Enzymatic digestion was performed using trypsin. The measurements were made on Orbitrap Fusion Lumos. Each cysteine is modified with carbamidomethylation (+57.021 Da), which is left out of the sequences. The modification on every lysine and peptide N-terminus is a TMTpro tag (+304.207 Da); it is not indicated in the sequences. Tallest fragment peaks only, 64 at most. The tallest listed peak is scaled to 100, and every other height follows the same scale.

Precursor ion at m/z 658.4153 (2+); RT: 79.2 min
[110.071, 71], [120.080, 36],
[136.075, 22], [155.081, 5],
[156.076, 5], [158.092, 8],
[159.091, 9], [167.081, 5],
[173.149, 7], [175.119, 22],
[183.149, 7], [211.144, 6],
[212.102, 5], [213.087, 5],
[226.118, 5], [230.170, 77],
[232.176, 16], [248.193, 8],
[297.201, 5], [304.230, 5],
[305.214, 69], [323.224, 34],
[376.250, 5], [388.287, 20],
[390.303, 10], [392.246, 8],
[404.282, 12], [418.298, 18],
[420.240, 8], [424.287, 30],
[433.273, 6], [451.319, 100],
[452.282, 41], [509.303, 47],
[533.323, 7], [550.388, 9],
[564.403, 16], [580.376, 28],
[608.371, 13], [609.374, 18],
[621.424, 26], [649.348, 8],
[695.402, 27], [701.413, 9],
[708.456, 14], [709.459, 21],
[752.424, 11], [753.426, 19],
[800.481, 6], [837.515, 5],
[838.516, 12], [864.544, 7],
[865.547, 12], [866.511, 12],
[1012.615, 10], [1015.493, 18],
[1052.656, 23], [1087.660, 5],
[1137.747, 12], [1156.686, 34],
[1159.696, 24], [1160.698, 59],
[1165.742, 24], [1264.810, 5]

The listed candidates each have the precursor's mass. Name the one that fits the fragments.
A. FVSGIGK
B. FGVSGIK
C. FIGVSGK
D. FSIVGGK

Select B (FGVSGIK).

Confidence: 0.99
What each peak is:
120.080  F immonium
305.214  whole tag
424.287  a1
451.319  y1
452.282  b1
509.303  b2
564.403  y2
580.376  a3
608.371  b3
621.424  y3
695.402  b4
708.456  y4
752.424  b5
864.544  y6